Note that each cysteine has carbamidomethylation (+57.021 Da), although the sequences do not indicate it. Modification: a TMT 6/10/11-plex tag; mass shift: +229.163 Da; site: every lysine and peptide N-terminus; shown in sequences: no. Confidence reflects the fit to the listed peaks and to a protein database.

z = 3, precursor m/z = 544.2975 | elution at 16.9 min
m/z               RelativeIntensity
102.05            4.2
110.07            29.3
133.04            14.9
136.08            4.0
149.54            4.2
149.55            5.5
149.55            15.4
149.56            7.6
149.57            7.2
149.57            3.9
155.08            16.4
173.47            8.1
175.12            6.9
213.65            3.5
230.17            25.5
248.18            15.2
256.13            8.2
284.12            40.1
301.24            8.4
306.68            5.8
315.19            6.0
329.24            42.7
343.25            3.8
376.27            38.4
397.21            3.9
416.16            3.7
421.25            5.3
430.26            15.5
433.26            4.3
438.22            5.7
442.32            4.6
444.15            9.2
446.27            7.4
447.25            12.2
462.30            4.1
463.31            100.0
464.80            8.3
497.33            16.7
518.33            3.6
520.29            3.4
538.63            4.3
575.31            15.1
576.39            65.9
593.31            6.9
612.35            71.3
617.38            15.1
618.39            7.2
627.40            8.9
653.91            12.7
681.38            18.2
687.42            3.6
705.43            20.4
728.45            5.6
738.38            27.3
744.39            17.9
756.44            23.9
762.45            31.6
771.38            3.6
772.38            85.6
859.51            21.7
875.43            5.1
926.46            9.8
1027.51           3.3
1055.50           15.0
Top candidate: VPADCPGELSK 0.99
Share of listed intensity explained: 67%
Bond coverage: 9 of 10
Source protein: Protein BZZ1 (CTHT_0052420, G0SDN6)
Protein positions: 451-461
Protein's organism: Chaetomium thermophilum
Observed mass: 1629.871 Da
Order not fixed by the main ion series: P2-A3
Ion assignments: [(102.05, "immonium E"), (133.04, "immonium C(cam)"), (155.08, "internal PG"), (230.17, "whole tag"), (284.12, "internal PAD"), (301.24, "a1+"), (329.24, "b1+"), (376.27, "y1+"), (397.21, "internal PGEL"), (421.25, "y6-H2O++"), (430.26, "y6++"), (444.15, "internal PADC"), (463.31, "y2+"), (497.33, "b3+"), (538.63, "precursor-NH3+++"), (576.39, "y3+"), (612.35, "b4+"), (687.42, "y4-H2O+"), (705.43, "y4+"), (744.39, "a5+"), (762.45, "y5+"), (772.38, "b5+"), (859.51, "y6+"), (926.46, "b7+"), (1027.51, "a8+"), (1055.50, "b8+")]

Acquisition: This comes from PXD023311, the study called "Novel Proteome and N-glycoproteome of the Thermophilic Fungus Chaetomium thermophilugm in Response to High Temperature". The sample originates from Thermochaetoides thermophila. Proteolysis: trypsin. The spectra come from Q Exactive Plus, and fragmentation was by HCD.